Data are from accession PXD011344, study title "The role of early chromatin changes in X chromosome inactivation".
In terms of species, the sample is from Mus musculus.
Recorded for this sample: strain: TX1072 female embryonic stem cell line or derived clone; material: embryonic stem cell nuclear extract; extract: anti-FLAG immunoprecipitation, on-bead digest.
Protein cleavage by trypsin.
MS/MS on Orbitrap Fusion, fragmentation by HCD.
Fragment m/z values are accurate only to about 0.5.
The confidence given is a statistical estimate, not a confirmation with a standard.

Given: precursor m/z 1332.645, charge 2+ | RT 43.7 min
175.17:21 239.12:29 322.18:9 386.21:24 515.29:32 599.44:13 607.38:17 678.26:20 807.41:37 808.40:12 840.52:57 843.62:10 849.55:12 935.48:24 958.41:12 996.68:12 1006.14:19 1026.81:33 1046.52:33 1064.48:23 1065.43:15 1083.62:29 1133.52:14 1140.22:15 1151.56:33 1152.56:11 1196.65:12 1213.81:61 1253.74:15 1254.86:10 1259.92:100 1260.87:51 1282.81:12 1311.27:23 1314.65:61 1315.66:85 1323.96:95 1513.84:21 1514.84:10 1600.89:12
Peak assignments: 175.17 [y1] | 322.18 [y2] | 607.38 [y5] | 849.55 [y7] | 996.68 [y8] | 1083.62 [y9] | 1196.65 [y10] | 1253.74 [y11] | 1513.84 [y13] | 1600.89 [y14] | 1140.22 [y19(2+)] | 1213.81 [y20(2+)] | 239.12 [b2] | 386.21 [b3] | 515.29 [b4] | 678.26 [b5] | 807.41 [b6] | 935.48 [b7] | 1064.48 [b8] | 1151.56 [b9] | 1046.52 [b8-H2O] | 1133.52 [b9-H2O] | 1323.96 [precursor-H2O(2+)] | 808.40 [b6+i] | 1065.43 [b8+i] | 1152.56 [b9+i] | 1254.86 [y11+i] | 1514.84 [y13+i]
Call: THFEYEKESPYGLSFNKGEVFR (confidence 0.99)
Modified residues: none
Molecular formula: C123H174N30O37
Calculated monoisotopic mass: 2663.2656 Da
Matched intensity: 58%
Cleavages seen: 16 of 21
Order not fixed by the main ion series: T1-H2, P10-Y11, N16-K17, G18-V20